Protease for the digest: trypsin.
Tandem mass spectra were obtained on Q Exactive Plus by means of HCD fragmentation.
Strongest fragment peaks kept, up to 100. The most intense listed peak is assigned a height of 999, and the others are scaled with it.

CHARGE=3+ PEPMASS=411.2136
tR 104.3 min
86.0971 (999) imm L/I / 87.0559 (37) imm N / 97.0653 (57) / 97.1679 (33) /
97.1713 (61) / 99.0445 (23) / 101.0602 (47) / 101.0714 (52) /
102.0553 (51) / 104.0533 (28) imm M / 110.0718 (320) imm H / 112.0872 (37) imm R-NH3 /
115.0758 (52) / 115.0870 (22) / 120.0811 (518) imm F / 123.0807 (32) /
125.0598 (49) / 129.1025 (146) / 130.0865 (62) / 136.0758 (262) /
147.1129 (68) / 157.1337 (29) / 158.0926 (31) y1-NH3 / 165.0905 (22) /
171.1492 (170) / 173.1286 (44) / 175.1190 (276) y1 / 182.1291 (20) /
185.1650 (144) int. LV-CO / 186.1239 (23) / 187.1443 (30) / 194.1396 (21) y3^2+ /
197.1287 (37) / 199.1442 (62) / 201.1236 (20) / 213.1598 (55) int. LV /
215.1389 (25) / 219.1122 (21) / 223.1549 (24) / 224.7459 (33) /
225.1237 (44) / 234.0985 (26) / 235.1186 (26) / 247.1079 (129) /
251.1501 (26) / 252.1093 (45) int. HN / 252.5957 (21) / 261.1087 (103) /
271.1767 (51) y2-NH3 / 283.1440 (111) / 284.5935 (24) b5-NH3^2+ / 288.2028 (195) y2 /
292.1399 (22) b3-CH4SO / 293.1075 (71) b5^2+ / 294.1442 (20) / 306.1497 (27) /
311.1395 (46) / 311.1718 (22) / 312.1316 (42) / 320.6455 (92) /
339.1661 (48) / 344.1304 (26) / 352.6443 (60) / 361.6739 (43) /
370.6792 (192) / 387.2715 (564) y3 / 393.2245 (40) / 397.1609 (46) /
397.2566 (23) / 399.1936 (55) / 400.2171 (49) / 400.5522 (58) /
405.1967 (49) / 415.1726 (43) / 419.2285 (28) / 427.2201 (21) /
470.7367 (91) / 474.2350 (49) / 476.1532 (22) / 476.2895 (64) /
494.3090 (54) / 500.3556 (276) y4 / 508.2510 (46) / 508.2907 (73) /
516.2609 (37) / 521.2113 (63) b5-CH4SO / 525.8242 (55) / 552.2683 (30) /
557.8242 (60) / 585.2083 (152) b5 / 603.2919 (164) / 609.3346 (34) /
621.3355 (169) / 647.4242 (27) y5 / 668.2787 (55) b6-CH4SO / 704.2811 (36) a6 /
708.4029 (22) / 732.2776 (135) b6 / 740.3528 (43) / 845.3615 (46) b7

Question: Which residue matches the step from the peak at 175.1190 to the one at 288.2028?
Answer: The gap is 113.0838, which matches leucine or isoleucine (L/I), residue mass 113.0841.

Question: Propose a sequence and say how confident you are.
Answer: M[+15.9949]AHNDFLVIR
Est. probability: 0.99
Alternative assignments: nothing close

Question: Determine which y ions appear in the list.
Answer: y1, y2, y3, y4 and y5.

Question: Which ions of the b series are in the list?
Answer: b5, b6 and b7.